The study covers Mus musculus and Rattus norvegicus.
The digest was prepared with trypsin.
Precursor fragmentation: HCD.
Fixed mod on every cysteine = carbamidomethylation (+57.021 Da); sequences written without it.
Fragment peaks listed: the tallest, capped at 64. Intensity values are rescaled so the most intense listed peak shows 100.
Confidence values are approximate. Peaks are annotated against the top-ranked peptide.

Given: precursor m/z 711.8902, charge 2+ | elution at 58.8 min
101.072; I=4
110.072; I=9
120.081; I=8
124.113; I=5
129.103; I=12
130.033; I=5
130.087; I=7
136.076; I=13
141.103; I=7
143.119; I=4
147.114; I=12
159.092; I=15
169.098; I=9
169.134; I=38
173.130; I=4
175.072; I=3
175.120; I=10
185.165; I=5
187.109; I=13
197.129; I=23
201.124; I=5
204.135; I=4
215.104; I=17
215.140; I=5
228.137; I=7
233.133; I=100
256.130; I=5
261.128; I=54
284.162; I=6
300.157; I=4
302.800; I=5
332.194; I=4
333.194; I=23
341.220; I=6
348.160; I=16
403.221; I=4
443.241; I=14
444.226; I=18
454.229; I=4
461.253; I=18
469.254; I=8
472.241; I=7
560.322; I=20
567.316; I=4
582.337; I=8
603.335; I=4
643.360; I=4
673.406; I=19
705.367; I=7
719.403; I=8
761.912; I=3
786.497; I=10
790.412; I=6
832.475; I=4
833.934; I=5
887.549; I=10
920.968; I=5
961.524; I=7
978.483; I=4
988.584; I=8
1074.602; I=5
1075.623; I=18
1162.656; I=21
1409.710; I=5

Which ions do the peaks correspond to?
147.11: y1 +K | 333.19: y2 +W | 461.25: y3 +Q | 560.32: y4 +V | 673.41: y5 +L | 786.50: y6 +I | 887.55: y7 +T | 988.58: y8 +T | 1075.62: y9 +S | 1162.66: y10 +S | 261.13: b2 +M[Oxidation]L | 348.16: b3 +S | 129.10: y1-18 | 130.09: y1-17 | 443.24: y3-18 | 444.23: y3-17 | 197.13: b2-64 | 284.16: b3-64 | 472.24: b5-64 | 233.13: a2 | 173.13: int(LS-28) | 175.07: int(SS) | 201.12: int(LS) | 215.14: int(TI) | 228.14: int(VQ) | 341.22: int(LVQ) | 403.22: int(STTI) | 101.07: Imm-Q | 159.09: Imm-W

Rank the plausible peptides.
M[Oxidation]LSSTTILVQWK
How sure: near certain, 99%

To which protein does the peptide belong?
Receptor-type tyrosine-protein phosphatase delta (Ptprd, Q64487, Mus musculus), residues 428 to 439 (not unique: other genes encoding it, 1).

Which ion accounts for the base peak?
The ion at m/z 233.133 is a2, corresponding to the first 2 residues (ML), charge 1+, minus CO.

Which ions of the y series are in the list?
y1, y2, y3, y4, y5, y6, y7, y8, y9 and y10.